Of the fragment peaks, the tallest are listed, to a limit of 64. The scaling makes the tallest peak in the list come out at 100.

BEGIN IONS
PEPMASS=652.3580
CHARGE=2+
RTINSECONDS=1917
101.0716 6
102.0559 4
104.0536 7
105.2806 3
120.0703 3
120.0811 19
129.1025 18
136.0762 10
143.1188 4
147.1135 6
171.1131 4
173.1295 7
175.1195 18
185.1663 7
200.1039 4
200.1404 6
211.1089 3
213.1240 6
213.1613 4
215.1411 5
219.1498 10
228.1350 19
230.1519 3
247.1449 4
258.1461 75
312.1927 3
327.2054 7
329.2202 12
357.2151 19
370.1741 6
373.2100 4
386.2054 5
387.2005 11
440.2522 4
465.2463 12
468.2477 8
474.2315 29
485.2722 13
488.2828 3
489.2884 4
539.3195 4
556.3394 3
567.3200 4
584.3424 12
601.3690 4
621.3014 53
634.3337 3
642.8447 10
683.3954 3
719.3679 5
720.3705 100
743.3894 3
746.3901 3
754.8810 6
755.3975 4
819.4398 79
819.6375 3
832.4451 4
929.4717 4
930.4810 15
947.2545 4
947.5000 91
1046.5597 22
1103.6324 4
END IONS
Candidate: SGLVQVVFSPDR
ID confidence: very strong
Formula: C58H94N16O18
Theoretical neutral mass: 1302.6932 Da
Mass error: +6.3 ppm
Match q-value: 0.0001
Measured neutral mass: 1302.701 Da
Residues the ladder does not order: S1-L3, P10-D11
Peak assignments:
y6 720.3705
y8 947.5000
y7 819.4398
b3 258.1461
y5 621.3014
y4 474.2315
y9 1046.5597
VQ internal 228.1350
imm. F 120.0811
b4 357.2151
y1 175.1195
b5 485.2722
b6 584.3424
y8-H2O^2+ 465.2463
a4 329.2202
y3 387.2005
VF-CO internal 219.1498
b5-NH3 468.2477
LV-CO internal 185.1663
VQV internal 327.2054
imm. Q 101.0716
VQ-CO internal 200.1404
y3-NH3 370.1741
GL-CO internal 143.1188
VF internal 247.1449
LV internal 213.1613
b6-NH3 567.3200
GL internal 171.1131
a3 230.1519

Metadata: Taxon: Desulfofundulus sp. TPOSR. Conditions of this sample: strain: TPOSR (DSM 110707); genome: GCF_011393055.1; material: cells; treatment: lactate (20 mM) as electron donor; time: mid-exponential phase. The proteins underwent trypsin digestion. The mass spectrometer used was Orbitrap Exploris 480, with HCD as the fragmentation method.